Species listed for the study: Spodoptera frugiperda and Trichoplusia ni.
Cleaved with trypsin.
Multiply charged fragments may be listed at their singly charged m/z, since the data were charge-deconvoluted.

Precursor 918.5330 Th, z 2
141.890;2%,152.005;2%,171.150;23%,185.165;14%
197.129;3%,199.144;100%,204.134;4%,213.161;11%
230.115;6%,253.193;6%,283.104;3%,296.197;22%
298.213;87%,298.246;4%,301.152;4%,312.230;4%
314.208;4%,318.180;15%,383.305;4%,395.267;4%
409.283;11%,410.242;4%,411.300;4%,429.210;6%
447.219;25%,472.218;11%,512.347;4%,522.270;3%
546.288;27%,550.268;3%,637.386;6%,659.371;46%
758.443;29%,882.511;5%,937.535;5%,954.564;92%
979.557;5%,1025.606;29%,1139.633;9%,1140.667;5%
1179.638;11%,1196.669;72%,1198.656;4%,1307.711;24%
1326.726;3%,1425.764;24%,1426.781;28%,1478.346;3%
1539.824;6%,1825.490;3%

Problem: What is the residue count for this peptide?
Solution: Residue count: 18.

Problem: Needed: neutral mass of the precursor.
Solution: 1835.051 Da, i.e. (m/z − 1.00728) × 2.

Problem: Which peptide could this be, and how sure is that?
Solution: VVVITQGNAPVVLVENGK
Est. probability: 99%
Could also be: none close

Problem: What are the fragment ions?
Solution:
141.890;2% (?),152.005;2% (?),171.150;23% (a2),185.165;14% (int. VI-CO)
197.129;3% (int. PV),199.144;100% (b2),204.134;4% (y2),213.161;11% (int. VI)
230.115;6% (int. TQ),253.193;6% (?),283.104;3% (?),296.197;22% (int. PVV)
298.213;87% (b3),298.246;4% (?),301.152;4% (y3-NH3),312.230;4% (int. VVI)
314.208;4% (int. VIT),318.180;15% (y3),383.305;4% (a4),395.267;4% (?)
409.283;11% (int. PVVL),410.242;4% (?),411.300;4% (b4),429.210;6% (y4-H2O)
447.219;25% (y4),472.218;11% (?),512.347;4% (b5),522.270;3% (?)
546.288;27% (y5),550.268;3% (?),637.386;6% (?),659.371;46% (y6)
758.443;29% (y7),882.511;5% (b9),937.535;5% (y9-NH3),954.564;92% (y9)
979.557;5% (b10),1025.606;29% (y10),1139.633;9% (y11),1140.667;5% (?)
1179.638;11% (y12-NH3),1196.669;72% (y12),1198.656;4% (?),1307.711;24% (y13-NH3)
1326.726;3% (?),1425.764;24% (y14),1426.781;28% (?),1478.346;3% (?)
1539.824;6% (?),1825.490;3% (?)

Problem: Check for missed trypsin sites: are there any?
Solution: The peptide contains none.